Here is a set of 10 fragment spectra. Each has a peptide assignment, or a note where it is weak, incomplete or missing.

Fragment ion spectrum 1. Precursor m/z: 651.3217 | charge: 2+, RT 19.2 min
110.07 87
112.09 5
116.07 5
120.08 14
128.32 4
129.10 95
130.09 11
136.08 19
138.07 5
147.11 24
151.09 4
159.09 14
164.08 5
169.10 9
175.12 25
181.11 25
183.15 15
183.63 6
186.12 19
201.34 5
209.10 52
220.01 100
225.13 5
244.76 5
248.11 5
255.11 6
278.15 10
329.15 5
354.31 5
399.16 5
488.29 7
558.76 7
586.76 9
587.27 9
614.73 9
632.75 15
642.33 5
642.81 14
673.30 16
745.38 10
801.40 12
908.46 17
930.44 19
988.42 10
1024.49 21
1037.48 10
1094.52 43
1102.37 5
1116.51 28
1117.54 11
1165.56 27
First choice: GKWEKPFEMK plus a sodium ion in place of a proton (+21.982 Da), site not determined (90%)
Labelled peaks: y_1 147.11, y_2 278.15, y_5 673.30, y_6 801.40, y_7 930.44, y_8 1116.51, y_8^2 558.76, b_2 186.12, b_8 1024.49, y_1-H2O 129.10, y_1-NH3 130.09, b_2-NH3 169.10, precursor-NH3^2 642.81, immonium F 120.08, immonium W 159.09

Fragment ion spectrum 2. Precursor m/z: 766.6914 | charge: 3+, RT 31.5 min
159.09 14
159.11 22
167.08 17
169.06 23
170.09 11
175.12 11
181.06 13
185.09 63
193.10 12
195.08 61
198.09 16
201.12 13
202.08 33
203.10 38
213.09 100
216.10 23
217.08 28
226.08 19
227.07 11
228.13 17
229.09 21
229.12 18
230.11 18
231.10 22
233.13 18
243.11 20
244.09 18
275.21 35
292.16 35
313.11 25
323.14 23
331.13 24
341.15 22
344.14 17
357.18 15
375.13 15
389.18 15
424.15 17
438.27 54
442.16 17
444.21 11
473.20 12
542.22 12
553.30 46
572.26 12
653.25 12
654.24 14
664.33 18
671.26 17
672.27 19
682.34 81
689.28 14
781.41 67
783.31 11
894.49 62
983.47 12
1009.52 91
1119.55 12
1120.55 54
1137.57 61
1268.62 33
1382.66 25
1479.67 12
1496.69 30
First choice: (+42.01)-TSQNSELNNMQDLVEDYKK (90%)
Chemical formula: C95H152N26O38S
Monoisotopic mass: 2297.0482 Da
Share of listed intensity explained: 72%
Labelled peaks: y_2 275.21, y_3 438.27, y_4 553.30, y_5 682.34, y_6 781.41, y_7 894.49, y_8 1009.52, y_9 1137.57, y_10 1268.62, y_11 1382.66, y_12 1496.69, b_2 231.10, b_4 473.20, b_6 689.28, y_5-H2O 664.33, y_9-NH3 1120.55, y_12-NH3 1479.67, b_2-H2O 213.09, b_3-H2O 341.15, b_5-H2O 542.22, b_6-H2O 671.26, a_2 203.10, int. SQ-H2O 198.09, int. DL-CO 201.12, int. NS 202.08, int. SQ 216.10, int. SE 217.08, int. LN 228.13, int. NN 229.09, int. DL 229.12, int. QN 243.11, int. QD 244.09, int. YK 292.16, int. NSE-H2O 313.11, int. NSE 331.13, int. VED 344.14, int. ELN 357.18, int. MQD 375.13, int. NSEL 444.21

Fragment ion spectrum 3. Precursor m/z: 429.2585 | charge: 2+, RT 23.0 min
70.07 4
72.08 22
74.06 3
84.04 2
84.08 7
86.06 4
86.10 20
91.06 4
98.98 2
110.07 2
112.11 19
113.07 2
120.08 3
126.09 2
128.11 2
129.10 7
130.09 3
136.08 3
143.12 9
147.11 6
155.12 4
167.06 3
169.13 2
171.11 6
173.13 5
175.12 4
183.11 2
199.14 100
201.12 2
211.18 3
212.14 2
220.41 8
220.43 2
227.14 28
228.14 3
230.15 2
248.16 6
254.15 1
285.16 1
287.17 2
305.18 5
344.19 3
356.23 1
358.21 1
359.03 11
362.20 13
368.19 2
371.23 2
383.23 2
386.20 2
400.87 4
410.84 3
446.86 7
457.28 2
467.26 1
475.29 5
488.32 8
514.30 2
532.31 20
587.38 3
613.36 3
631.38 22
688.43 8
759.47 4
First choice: (+26.02)-SLVGLGGTK (85%); something else (15%)
Monoisotopic mass: 856.5018 Da
Share of listed intensity explained: 68%
Labelled peaks: y_1 147.11, y_2 248.16, y_3 305.18, y_4 362.20, y_5 475.29, y_6 532.31, y_7 631.38, b_2 227.14, b_4 383.23, y_1-H2O 129.10, y_1-NH3 130.09, y_2-H2O 230.15, y_3-H2O 287.17, y_4-H2O 344.19, y_5-H2O 457.28, y_6-H2O 514.30, y_7-H2O 613.36, a_1 86.06, a_2 199.14, int. GL-CO 143.12, int. GL 171.11, int. GLGG 285.16, immonium V 72.08, immonium T 74.06, immonium K-NH3 84.08, immonium L/I 86.10

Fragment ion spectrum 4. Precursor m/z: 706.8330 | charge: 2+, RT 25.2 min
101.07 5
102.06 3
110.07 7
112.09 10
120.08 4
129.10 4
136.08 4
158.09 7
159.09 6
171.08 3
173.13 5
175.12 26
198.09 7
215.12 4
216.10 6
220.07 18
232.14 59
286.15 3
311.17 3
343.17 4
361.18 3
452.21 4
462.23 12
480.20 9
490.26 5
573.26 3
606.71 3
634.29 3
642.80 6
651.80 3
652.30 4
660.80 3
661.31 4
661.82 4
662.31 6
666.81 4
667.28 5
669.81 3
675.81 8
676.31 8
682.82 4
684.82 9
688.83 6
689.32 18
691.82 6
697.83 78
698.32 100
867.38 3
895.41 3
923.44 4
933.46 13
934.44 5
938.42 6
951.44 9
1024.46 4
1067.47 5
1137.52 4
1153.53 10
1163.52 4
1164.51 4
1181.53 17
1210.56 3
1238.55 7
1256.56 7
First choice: QSLEASLAETEGR with a sodium ion in place of a proton (+21.982 Da); the site is not settled (90%)
Labelled peaks: y_1 175.12, y_2 232.14, y_3 361.18, y_4 462.23, y_6 662.31, y_9 933.46, y_12^2 642.80, b_2 216.10, b_4 480.20, b_9 951.44, b_11 1181.53, b_12 1238.55, y_1-NH3 158.09, y_2-NH3 215.12, y_3-H2O 343.17, y_5-H2O 573.26, y_12-NH3^2 634.29, b_2-H2O 198.09, b_3-H2O 311.17, b_11-H2O 1163.52, b_11-NH3 1164.51, a_1 101.07, a_4 452.21, a_9 923.44, a_11 1153.53, precursor-H2O^2 697.83, precursor-NH3^2 698.32, immonium E 102.06, immonium R-NH3 112.09

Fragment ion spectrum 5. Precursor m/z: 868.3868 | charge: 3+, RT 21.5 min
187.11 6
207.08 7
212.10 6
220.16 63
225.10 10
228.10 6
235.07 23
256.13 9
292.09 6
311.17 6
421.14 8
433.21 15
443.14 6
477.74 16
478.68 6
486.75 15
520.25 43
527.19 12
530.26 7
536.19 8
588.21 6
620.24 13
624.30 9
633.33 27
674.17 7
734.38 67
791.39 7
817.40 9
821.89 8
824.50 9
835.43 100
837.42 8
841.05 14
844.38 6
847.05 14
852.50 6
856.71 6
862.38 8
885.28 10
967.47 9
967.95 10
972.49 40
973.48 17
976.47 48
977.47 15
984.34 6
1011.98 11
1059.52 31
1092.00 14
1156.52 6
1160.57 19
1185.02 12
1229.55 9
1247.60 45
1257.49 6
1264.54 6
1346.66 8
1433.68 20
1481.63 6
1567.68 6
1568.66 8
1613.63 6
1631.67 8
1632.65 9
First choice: none found

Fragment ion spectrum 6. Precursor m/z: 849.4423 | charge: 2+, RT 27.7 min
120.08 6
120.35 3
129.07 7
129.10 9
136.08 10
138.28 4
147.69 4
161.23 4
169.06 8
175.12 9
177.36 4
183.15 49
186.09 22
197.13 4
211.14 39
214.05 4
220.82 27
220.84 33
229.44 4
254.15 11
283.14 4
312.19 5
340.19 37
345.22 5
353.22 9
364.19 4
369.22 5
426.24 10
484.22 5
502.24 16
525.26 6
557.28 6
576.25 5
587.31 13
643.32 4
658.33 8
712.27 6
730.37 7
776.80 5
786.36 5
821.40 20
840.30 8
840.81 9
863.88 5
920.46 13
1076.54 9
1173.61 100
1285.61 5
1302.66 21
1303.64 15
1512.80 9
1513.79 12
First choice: GQPLEPK(+27.99)VYTMGPPR (90%)
Chemical formula: C76H120N20O22S
Monoisotopic mass: 1696.8607 Da
Share of listed intensity explained: 61%
Labelled peaks: y_1 175.12, y_3 369.22, y_4 426.24, y_5 557.28, y_6 658.33, y_7 821.40, y_8 920.46, y_10 1173.61, y_10^2 587.31, y_13 1512.80, b_2 186.09, b_3 283.14, b_5 525.26, y_11-NH3 1285.61, y_11-NH3^2 643.32, b_2-NH3 169.06, int. PL-CO 183.15, int. PL 211.14, int. PK(+27.99) 254.15, int. PLE 340.19, int. PK(+27.99)V 353.22, immonium Y 136.08

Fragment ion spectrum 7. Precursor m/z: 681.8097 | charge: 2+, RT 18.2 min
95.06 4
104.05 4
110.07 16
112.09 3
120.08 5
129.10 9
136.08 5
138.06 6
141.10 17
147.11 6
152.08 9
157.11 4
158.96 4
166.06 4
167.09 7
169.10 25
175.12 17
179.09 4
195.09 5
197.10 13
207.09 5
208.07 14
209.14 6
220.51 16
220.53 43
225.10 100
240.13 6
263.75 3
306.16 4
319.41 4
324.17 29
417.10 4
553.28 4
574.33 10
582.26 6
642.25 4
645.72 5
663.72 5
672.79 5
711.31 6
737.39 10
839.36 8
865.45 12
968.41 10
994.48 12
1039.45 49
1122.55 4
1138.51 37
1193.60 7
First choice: SHVAEQEEMFR (99%)
Chemical formula: C57H87N17O20S
Monoisotopic mass: 1361.6034 Da
Share of listed intensity explained: 54%
Labelled peaks: y_1 175.12, y_4 582.26, y_5 711.31, y_6 839.36, y_7 968.41, y_8 1039.45, y_9 1138.51, b_2 225.10, b_3 324.17, b_2-H2O 207.09, b_3-H2O 306.16, a_2 197.10, precursor-H2O^2 672.79, immonium M 104.05, immonium H 110.07, immonium R-NH3 112.09, immonium F 120.08

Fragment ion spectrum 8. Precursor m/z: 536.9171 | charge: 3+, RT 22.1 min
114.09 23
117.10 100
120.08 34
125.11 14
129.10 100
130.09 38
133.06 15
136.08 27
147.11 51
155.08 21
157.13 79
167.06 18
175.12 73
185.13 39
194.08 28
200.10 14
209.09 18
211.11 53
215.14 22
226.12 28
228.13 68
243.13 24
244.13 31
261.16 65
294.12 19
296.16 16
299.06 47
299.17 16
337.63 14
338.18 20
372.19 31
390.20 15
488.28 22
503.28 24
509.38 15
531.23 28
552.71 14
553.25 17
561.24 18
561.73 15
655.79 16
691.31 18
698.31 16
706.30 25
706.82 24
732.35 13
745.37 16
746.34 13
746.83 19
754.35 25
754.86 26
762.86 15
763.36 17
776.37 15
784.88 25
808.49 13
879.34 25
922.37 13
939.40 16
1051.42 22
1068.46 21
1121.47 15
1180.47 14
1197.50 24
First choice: VQALEEANNDLENK, carrying a sodium ion in place of a proton (+21.982 Da) at an undetermined site (90%)
Labelled peaks: y_1 147.11, y_2 261.16, y_3 390.20, y_4 503.28, y_6 732.35, y_9 1068.46, y_10 1197.50, y_11^2 655.79, y_12^2 691.31, b_2 228.13, b_3 299.17, b_7 763.36, y_1-H2O 129.10, y_1-NH3 130.09, y_2-NH3 244.13, y_3-H2O 372.19, y_9-NH3 1051.42, y_10-NH3 1180.47, y_13-NH3^2 746.83, b_2-NH3 211.11, b_7-NH3 746.34

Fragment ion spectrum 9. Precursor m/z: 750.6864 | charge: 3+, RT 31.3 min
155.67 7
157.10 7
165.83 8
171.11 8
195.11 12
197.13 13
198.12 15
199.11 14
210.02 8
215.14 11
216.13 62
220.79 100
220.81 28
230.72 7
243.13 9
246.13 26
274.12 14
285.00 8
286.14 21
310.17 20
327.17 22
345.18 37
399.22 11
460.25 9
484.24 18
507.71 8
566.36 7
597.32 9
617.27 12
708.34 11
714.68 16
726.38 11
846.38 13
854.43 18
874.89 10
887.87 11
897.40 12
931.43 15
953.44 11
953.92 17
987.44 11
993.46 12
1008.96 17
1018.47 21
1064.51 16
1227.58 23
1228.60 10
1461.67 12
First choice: SKELTTEIDNNIEQISSYK with a calcium ion in place of two protons (+37.947 Da); the site is not settled (90%)
Labelled peaks: y_2 310.17, y_3^2 199.11, y_4 484.24, y_5 597.32, y_7 854.43, y_12 1461.67, y_14^2 846.38, y_16^2 953.44, b_2 216.13, b_3 345.18, y_6-NH3 708.34, y_9-NH3 1064.51, y_17-H2O^2 1008.96, b_2-H2O 198.12, b_3-H2O 327.17, b_15-H2O^2 874.89

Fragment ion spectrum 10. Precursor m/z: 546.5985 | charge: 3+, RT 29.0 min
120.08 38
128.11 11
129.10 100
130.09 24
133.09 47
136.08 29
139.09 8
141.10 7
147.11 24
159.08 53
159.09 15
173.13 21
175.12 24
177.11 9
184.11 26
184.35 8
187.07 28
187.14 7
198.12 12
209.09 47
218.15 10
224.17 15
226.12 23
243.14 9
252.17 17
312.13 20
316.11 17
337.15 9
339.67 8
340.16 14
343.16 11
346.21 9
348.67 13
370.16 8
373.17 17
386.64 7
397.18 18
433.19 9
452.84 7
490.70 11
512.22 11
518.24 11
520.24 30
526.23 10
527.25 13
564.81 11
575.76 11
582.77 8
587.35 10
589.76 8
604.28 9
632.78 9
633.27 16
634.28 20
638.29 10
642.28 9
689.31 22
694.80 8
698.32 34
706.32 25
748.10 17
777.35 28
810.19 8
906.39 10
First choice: NKLNDLEDALQQAK plus a calcium ion in place of two protons (+37.947 Da), site not determined (90%)
Labelled peaks: y_1 147.11, y_2 218.15, y_3 346.21, y_5 587.35, y_12^2 698.32, b_2 243.14, b_5^2 312.13, b_7^2 433.19, b_8^2 490.70, b_9^2 526.23, b_10^2 582.77, y_1-H2O 129.10, y_1-NH3 130.09, y_10-H2O^2 575.76, y_11-H2O^2 632.78, y_11-NH3^2 633.27, y_12-H2O^2 689.31, b_2-NH3 226.12, int. EDA 316.11

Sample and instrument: The material is from Plasmodium falciparum 3D7. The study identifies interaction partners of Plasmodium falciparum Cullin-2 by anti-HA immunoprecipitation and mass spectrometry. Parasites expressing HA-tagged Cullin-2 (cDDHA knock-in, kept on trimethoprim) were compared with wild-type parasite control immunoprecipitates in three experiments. Experimental condition: material: asexual blood-stage parasites (saponin-isolated); extract: anti-HA immunoprecipitate. Proteolysis: trypsin. Acquired on Q Exactive HF with HCD.